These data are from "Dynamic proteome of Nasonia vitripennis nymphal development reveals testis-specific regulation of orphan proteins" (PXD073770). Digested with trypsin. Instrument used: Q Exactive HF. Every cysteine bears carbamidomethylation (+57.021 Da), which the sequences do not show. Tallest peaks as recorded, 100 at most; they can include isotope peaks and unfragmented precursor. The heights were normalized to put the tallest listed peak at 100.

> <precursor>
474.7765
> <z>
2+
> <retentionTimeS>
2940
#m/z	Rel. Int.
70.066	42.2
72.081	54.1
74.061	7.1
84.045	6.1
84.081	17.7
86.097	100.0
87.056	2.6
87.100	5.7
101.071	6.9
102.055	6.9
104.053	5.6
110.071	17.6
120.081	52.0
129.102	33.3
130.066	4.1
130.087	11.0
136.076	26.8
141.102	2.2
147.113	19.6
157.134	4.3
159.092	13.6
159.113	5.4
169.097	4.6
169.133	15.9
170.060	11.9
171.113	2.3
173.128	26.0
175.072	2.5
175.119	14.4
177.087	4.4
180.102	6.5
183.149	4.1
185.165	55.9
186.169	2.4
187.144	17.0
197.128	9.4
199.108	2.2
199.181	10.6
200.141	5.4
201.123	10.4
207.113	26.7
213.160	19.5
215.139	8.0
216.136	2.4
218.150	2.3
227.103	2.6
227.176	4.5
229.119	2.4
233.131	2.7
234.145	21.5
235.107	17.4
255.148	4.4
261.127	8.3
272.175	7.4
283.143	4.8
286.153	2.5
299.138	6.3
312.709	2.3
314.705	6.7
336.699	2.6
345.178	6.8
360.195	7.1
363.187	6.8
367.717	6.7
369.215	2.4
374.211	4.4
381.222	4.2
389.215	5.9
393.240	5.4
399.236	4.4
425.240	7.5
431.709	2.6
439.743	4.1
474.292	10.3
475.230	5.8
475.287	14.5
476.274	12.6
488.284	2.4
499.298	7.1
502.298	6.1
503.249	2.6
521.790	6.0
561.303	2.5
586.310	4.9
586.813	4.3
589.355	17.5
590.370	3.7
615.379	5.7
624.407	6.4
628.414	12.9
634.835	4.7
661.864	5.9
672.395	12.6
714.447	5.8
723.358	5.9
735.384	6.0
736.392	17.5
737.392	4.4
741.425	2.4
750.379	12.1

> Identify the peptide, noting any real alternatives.
VLM(ox)ILESK
Confidence in the match: 0.99
Not ruled out: none in contention

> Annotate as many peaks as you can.
86.10 → imm L/I
185.17 → a2+
72.08 → imm V
129.10 → y1-H2O+
234.15 → y2+
147.11 → y1+
213.16 → b2+
84.08 → imm K-NH3
589.36 → y5+
736.39 → y6+
672.40 → y6-CH4SO+
130.09 → y1-NH3+
425.24 → y7++
360.20 → b3+
102.06 → imm E
345.18 → y3-H2O+
363.19 → y3+
84.05 → imm E-H2O
87.10 → imm L/I isotope
104.05 → imm M
393.24 → y7-CH4SO++
374.21 → int LM(ox)I
737.39 → y6+ isotope
216.14 → y2-H2O+
186.17 → a2+ isotope
Another precursor seems to contribute: SFVLINQK [z=2] - b2+ 235.11, y3+ 389.22, y4+ 502.30, y5+ 615.38, y6+ 714.45